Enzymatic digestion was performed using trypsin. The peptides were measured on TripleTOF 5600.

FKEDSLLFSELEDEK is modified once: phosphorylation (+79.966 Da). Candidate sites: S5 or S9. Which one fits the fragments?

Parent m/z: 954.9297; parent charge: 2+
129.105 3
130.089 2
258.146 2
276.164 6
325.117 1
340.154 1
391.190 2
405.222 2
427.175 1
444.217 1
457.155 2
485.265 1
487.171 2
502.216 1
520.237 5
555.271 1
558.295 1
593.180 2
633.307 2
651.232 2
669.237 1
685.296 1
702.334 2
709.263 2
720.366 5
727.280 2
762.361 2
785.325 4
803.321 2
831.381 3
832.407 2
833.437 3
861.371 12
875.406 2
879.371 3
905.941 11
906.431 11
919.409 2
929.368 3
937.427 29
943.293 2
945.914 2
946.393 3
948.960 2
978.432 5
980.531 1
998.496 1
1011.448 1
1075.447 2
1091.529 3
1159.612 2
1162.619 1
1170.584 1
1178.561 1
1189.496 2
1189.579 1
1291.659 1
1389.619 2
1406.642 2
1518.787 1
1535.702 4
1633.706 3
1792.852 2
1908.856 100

Looking at b6 at 720.366, b7 at 833.437 and y7 at 929.368, the match is with S9, not with S5. FKEDSLLFS(+79.97)ELEDEK, modified at S9.

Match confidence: high
Fragment assignments:
633.31 y5
762.36 y6
929.37 y7
1189.50 y9
520.24 b4
720.37 b6
833.44 b7
1389.62 b11
1633.71 b13
258.15 y2-H2O
502.22 y4-H2O
831.38 y7-H3PO4
978.43 y8-H3PO4
1091.53 y9-H3PO4
1406.64 y12-H3PO4
832.41 y14-H3PO4++
702.33 b6-H2O
1178.56 b10-H3PO4
1291.66 b11-H3PO4
1535.70 b13-H3PO4
905.94 prec-H3PO4++
945.91 prec-H2O++
1908.86 prec